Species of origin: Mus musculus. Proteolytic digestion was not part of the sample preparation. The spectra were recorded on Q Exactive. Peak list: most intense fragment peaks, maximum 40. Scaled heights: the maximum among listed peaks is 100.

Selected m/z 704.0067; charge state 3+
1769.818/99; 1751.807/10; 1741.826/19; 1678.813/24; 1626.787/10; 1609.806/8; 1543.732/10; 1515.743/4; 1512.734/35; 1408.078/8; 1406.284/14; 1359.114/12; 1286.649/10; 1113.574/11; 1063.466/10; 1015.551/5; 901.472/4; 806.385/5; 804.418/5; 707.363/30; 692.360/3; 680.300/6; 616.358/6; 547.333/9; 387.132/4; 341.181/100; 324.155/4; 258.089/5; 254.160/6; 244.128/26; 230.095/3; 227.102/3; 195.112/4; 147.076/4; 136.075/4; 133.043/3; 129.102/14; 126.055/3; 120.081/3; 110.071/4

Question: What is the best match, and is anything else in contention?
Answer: RPPPVC(+57.02)PPPKC(+57.02)PEPC(+57.02)PPQ
Reliability: firm

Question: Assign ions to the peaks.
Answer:
| m/z | ion |
|---|---|
| 341.181 | y3 |
| 1769.818 | b15 |
| 1512.734 | b13 |
| 707.363 | b6 |
| 244.128 | y2 |
| 1741.826 | a15 |
| 1286.649 | b11 |
| 1751.807 | b15-18 |
| 547.333 | b5 |
| 1609.806 | b14 |
| 254.160 | b2 |
| 258.089 | int C(+57.02)P |
| 804.418 | b7 |
| 147.076 | y1 |
| 387.132 | int C(+57.02)PE |
| 901.472 | b8 |
| 195.112 | int PP |
| 324.155 | y3-17 |
| 133.043 | imm C(cam) |
| 230.095 | int C(+57.02)P-28 |
| 692.360 | b12^2 |
| 227.102 | y2-17 |

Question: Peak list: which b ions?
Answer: b2, b5, b6, b7, b8, b11, b12, b13, b14 and b15.

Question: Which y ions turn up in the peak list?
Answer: y1, y2 and y3.